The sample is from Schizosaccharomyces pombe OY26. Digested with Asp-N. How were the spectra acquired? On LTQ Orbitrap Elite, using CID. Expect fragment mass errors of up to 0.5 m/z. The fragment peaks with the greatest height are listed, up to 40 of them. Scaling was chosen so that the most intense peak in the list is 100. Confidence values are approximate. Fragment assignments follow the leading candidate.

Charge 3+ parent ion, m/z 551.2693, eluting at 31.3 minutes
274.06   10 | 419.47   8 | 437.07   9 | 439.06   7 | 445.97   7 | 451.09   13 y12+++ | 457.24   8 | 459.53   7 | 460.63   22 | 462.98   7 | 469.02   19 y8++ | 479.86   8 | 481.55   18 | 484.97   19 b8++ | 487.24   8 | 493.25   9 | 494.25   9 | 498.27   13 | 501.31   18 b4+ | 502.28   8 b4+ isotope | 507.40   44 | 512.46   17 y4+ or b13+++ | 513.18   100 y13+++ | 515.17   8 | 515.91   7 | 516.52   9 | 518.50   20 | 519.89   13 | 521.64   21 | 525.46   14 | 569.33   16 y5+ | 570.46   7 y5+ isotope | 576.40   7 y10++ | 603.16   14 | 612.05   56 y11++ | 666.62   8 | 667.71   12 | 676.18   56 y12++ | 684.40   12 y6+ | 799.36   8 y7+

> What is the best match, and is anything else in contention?
DWKASKHDDGTHRV (prob. 99%)

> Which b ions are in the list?
b4 and b8.